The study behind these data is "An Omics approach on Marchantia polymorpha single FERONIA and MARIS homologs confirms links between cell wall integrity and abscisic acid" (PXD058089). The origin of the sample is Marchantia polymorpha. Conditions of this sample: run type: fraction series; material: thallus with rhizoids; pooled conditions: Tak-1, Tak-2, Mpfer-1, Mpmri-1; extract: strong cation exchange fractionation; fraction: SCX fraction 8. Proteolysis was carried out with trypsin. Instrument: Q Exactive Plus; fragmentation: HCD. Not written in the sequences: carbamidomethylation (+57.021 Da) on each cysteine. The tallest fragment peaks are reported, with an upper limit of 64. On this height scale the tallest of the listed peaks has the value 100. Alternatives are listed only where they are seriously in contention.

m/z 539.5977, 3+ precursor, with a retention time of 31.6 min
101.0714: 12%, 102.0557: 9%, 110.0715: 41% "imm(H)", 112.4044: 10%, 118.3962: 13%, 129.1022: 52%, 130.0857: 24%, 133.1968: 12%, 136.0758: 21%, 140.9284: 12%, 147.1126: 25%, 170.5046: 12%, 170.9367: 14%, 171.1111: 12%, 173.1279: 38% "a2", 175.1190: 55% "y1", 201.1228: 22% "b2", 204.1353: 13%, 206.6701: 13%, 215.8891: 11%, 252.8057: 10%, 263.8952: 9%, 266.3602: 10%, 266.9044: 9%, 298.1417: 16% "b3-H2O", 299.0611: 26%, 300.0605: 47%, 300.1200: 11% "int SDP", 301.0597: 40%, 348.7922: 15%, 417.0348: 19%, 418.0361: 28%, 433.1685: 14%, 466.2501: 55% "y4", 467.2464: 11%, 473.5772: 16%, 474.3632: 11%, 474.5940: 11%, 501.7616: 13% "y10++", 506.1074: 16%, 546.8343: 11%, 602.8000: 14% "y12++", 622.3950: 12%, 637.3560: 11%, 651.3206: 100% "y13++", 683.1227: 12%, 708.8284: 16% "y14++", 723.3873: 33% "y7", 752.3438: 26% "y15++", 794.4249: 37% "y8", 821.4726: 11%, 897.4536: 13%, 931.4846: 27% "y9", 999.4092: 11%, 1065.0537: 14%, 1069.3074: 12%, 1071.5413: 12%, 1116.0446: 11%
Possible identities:
1. ISDPSDAHAGSLPGHR	99%
Theoretical neutral mass: 1615.7703 Da
Share of listed intensity explained: 42%
Backbone bonds with an ion: 10 of 15
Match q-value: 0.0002
Observed mass: 1615.771 Da